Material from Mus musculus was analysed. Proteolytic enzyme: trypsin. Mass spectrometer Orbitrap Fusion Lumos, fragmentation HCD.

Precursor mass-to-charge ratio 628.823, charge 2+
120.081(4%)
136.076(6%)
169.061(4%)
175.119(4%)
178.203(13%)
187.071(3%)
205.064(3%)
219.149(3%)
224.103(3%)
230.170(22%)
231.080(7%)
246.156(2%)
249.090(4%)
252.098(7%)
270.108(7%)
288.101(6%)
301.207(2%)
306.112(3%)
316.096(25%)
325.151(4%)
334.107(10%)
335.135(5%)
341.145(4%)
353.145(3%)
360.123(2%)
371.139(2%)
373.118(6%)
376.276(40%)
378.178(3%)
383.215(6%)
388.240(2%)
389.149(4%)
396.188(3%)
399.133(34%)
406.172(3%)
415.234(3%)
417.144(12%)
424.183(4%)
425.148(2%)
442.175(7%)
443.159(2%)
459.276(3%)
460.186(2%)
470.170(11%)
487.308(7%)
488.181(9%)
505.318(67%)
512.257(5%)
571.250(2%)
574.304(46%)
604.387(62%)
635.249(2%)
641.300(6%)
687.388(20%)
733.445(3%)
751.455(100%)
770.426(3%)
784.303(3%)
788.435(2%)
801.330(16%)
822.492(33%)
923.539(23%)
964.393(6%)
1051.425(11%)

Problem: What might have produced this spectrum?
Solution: EGM[Oxidation]TAFVEK[TMT6plex]
ID confidence: 0.99

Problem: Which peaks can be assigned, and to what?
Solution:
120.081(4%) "F immonium"
136.076(6%) "?"
169.061(4%) "b2-H2O"
175.119(4%) "?"
178.203(13%) "?"
187.071(3%) "b2"
205.064(3%) "internal GM[Oxidation]"
219.149(3%) "?"
224.103(3%) "?"
230.170(22%) "whole tag"
231.080(7%) "internal M[Oxidation]T-H2O"
246.156(2%) "?"
249.090(4%) "internal M[Oxidation]T"
252.098(7%) "?"
270.108(7%) "b3-CH4SO"
288.101(6%) "?"
301.207(2%) "?"
306.112(3%) "a3"
316.096(25%) "b3-H2O"
325.151(4%) "?"
334.107(10%) "b3"
335.135(5%) "?"
341.145(4%) "?"
353.145(3%) "?"
360.123(2%) "?"
371.139(2%) "?"
373.118(6%) "?"
376.276(40%) "y1"
378.178(3%) "?"
383.215(6%) "?"
388.240(2%) "?"
389.149(4%) "?"
396.188(3%) "?"
399.133(34%) "?"
406.172(3%) "?"
415.234(3%) "?"
417.144(12%) "b4-H2O"
424.183(4%) "?"
425.148(2%) "?"
442.175(7%) "?"
443.159(2%) "?"
459.276(3%) "?"
460.186(2%) "?"
470.170(11%) "?"
487.308(7%) "y2-H2O"
488.181(9%) "b5-H2O"
505.318(67%) "y2"
512.257(5%) "?"
571.250(2%) "?"
574.304(46%) "?"
604.387(62%) "y3"
635.249(2%) "b6-H2O"
641.300(6%) "?"
687.388(20%) "?"
733.445(3%) "y4-H2O"
751.455(100%) "y4"
770.426(3%) "?"
784.303(3%) "?"
788.435(2%) "?"
801.330(16%) "?"
822.492(33%) "y5"
923.539(23%) "y6"
964.393(6%) "?"
1051.425(11%) "?"